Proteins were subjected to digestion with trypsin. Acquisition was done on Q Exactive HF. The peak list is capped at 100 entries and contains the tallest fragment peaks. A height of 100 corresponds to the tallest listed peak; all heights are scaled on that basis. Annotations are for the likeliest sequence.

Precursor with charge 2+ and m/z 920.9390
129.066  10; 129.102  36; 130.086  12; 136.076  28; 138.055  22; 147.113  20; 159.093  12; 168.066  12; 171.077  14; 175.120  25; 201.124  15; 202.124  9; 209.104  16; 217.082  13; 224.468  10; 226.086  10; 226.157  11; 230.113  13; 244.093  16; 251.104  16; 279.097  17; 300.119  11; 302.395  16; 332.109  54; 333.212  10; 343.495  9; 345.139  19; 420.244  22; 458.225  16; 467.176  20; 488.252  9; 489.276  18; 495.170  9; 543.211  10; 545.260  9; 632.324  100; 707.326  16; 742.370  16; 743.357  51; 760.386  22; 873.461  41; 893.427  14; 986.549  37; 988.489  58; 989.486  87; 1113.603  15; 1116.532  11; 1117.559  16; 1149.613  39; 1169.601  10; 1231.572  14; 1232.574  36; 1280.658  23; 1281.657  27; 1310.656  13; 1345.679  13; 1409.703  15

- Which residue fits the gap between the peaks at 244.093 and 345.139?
  They sit 101.046 apart, and that matches threonine (T) (residue mass 101.048).

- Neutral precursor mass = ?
  M = (m/z − 1.00728) × 2 = 1839.863 Da.

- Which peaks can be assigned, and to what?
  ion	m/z
y1 +K	147.113
y3 +SV	333.212
y4 +S	420.244
y6 +PD	632.324
y7 +Q	760.386
y8 +I	873.461
y9 +L	986.549
y10 +Y	1149.613
y11 +M	1280.658
y12 +E	1409.703
b3 +GGE	244.093
b4 +T	345.139
y1-H2O	129.102
y1-NH3	130.086
y7-H2O	742.370
y7-NH3	743.357
b3-H2O	226.086
b6-H2O	543.211
int. PDS	300.119
imm Y	136.076
y11 M+1	1281.657

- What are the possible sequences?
  GGETSEMYLIQPDSSVK, almost certain, 99%

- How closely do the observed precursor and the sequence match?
  A theoretical m/z of 920.9353 puts the error at +4.0 ppm.

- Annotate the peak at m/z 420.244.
  Assignment for m/z 420.244: y4, i.e. the last 4 residues (SSVK), charge 1+.

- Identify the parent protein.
  Fibrinogen beta chain (FGB, P02675), residues 248 to 264.

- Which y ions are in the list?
  y1, y3, y4, y6, y7, y8, y9, y10, y11 and y12.